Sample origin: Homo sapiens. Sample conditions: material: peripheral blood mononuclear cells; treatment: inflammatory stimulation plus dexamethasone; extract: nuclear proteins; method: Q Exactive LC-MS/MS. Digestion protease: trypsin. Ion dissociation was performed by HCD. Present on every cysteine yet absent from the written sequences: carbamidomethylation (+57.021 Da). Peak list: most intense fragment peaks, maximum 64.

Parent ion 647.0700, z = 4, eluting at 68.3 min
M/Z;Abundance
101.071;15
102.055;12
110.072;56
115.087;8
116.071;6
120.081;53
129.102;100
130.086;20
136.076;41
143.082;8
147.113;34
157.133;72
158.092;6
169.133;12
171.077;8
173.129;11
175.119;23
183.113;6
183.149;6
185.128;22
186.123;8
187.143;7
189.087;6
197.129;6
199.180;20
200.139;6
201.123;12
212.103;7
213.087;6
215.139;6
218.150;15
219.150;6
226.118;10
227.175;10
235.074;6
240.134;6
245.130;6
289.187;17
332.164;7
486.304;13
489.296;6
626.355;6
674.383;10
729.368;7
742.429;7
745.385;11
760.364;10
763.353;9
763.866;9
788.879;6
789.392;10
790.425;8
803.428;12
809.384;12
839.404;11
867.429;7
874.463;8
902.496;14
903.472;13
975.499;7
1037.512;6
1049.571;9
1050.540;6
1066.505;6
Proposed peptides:
  AIM[+15.9949]SDKFVTSTSDHFVEGQTVAAK [very strong]
Calculated mass: 2584.2479 Da; Precursor mass error: +1.1 ppm; Matched intensity: 63%; Backbone bonds with an ion: 13 of 23; Organism: Homo sapiens
Fragment matches:
y1-H2O	129.102
a2	157.133
imm H	110.072
imm F	120.081
y1	147.113
b2	185.128
y1-NH3	130.086
y3	289.187
y2	218.150
imm Q	101.071
y9	902.496
y8	803.428
b7	809.384
y2-NH3	201.123
imm E	102.055
y16^2	839.404
b7-CH4SO	745.385
y7	674.383
y10	1049.571
internal AA-CO	115.087
internal TS-H2O	171.077
internal AA	143.082
b3	332.164
internal M[+15.9949]S	235.074
y15^2	788.879
y5	489.296
y2-H2O	200.139
internal TS	189.087